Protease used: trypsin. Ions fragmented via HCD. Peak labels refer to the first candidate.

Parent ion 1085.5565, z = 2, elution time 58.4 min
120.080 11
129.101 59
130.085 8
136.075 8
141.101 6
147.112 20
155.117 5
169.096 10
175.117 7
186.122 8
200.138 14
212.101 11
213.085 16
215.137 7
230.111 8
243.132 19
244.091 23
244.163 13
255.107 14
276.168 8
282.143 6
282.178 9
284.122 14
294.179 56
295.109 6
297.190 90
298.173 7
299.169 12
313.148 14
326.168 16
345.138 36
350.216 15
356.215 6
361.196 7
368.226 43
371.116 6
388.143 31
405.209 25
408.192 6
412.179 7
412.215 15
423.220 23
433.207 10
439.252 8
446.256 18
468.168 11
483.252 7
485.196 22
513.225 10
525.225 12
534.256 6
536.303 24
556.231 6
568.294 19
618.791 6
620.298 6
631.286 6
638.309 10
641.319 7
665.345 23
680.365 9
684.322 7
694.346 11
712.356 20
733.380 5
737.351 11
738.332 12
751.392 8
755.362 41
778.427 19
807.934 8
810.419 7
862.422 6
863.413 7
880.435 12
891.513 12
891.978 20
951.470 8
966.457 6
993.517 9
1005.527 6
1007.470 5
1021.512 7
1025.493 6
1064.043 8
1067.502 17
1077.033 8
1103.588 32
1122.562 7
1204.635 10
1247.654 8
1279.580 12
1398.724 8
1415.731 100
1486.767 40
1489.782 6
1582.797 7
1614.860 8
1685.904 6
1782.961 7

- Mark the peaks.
  m/z 147.112: y(1)
m/z 294.179: y(2)
m/z 423.220: y(3)
m/z 536.303: y(4)
m/z 665.345: y(5)
m/z 778.427: y(6)
m/z 891.513: y(7)
m/z 1103.588: y(9)
m/z 1204.635: y(10)
m/z 1415.731: y(12)
m/z 1486.767: y(13)
m/z 1614.860: y(14)
m/z 807.934: y(14)++
m/z 1685.904: y(15)
m/z 1782.961: y(16)
m/z 891.978: y(16)++
m/z 388.143: b(3)
m/z 485.196: b(4)
m/z 556.231: b(5)
m/z 684.322: b(6)
m/z 755.362: b(7)
m/z 966.457: b(9)
m/z 1067.502: b(10)
m/z 534.256: b(10)++
m/z 1279.580: b(12)
m/z 129.101: y(1)-H2O
m/z 130.085: y(1)-NH3
m/z 276.168: y(2)-H2O
m/z 405.209: y(3)-H2O
m/z 255.107: b(2)-H2O
m/z 371.116: b(3)-NH3
m/z 468.168: b(4)-NH3
m/z 737.351: b(7)-H2O
m/z 738.332: b(7)-NH3
m/z 631.286: b(12)-H2O++
m/z 1077.033: p-NH3++
m/z 141.101: int(PA-CO)
m/z 169.096: int(PA)
m/z 200.138: int(AK)
m/z 212.101: int(PN)
m/z 213.085: int(DP)
m/z 215.137: int(LE-CO)
m/z 243.132: int(LE)
m/z 244.091: int(QD)
m/z 284.122: int(DPA)
m/z 297.190: int(PAK)
m/z 313.148: int(PNT)
m/z 326.168: int(PDI)
m/z 356.215: int(ILE)
m/z 368.226: int(PAKA)
m/z 412.179: int(QDPA)
m/z 412.215: int(DPAK)
m/z 439.252: int(PDIL)
m/z 525.225: int(PNTPD)
m/z 568.294: int(PDILE)
m/z 638.309: int(PNTPDI)
m/z 120.080: imm F

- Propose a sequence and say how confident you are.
  [+43.0058]-TQDPAKAPNTPDILEIEFK - very strong, 99%

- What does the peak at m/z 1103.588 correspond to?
  m/z 1103.588 is assigned as y(9), that is, the last 9 residues (PDILEIEFK), charge 1+.

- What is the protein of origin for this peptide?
  Argininosuccinate synthase (ASS1, P00966), residues 210 to 228.

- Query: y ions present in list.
  y1, y2, y3, y4, y5, y6, y7, y9, y10, y12, y13, y14, y15 and y16.